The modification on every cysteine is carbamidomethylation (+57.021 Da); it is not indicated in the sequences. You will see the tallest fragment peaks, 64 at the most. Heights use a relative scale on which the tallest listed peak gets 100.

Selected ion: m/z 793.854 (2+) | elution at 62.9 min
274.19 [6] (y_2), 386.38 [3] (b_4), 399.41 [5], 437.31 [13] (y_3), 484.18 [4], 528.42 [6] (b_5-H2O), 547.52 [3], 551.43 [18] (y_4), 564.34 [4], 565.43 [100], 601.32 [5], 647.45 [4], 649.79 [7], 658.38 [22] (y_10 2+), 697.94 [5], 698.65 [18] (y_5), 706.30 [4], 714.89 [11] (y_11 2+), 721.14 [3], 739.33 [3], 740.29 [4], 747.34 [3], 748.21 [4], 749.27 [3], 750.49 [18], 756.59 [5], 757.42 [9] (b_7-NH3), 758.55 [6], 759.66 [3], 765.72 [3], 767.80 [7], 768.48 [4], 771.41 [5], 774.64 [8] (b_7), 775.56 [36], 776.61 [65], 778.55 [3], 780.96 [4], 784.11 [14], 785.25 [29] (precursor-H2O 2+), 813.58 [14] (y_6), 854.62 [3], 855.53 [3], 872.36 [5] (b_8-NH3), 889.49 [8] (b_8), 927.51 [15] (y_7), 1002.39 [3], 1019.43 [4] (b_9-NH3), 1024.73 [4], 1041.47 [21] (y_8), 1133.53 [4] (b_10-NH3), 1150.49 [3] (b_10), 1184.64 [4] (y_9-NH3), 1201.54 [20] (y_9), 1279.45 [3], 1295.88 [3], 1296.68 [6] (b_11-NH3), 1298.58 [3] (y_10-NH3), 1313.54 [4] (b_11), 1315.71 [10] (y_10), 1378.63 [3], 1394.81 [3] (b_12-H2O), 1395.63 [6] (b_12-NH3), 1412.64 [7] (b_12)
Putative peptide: TGLNCNNDFNYVR
Assignment confidence: near certain, 99%
Other possibilities: none in contention
PTMs: only the fixed ones
Bond coverage: 11 of 12
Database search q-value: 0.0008
Order not shown by the fragments: T1-G2

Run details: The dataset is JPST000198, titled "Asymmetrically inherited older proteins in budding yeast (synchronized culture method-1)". Sample from Saccharomyces cerevisiae. Experimental condition: material: mother cells; treatment: alpha-factor synchronization; time: one cell cycle after G1 release; fraction: fraction 9. Peptides were generated by digestion with trypsin. Tandem mass spectra were obtained on LTQ Orbitrap. Expect fragment mass errors of up to 0.5 m/z.